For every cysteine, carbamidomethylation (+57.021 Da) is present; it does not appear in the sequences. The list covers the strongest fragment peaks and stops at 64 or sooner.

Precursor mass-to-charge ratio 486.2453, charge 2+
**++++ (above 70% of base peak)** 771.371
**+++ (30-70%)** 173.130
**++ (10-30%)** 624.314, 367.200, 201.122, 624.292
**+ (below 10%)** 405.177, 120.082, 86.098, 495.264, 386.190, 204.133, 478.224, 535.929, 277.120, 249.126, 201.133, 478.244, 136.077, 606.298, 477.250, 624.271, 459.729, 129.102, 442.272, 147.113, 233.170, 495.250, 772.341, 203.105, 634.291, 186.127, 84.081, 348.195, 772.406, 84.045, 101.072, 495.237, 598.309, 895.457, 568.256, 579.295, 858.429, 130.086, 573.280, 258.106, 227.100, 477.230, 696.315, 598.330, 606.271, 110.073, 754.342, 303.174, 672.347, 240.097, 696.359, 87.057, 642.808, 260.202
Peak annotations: 147.113 is y1 +K; 204.133 is y2 +G; 367.200 is y3 +Y; 495.250 is y4 +Q; 624.292 is y5 +E; 771.371 is y6 +F; 386.190 is y6^2; 201.122 is b2 +SL; 348.195 is b3 +F; 477.230 is b4 +E; 129.102 is y1-H2O; 130.086 is y1-NH3; 478.224 is y4-NH3; 606.298 is y5-H2O; 754.342 is y6-NH3; 173.130 is a2; 240.097 is int EQ-H2O; 249.126 is int FE-CO; 258.106 is int EQ; 277.120 is int FE; 405.177 is int FEQ; 84.045 is imm(E-H2O); 84.081 is imm(K-NH3); 86.098 is imm(L/I); 101.072 is imm(Q); 120.082 is imm(F); 136.077 is imm(Y)
Call: SLFEQYGK (confidence 99%)
Mods: none | Chemical formula: C45H66N10O14 | Theoretical neutral mass: 970.4760 Da | Mass error: +0.1 ppm

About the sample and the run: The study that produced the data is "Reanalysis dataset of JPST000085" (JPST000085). The sample was obtained from Homo sapiens. Proteolytic enzyme: trypsin. Instrument used: TripleTOF 5600.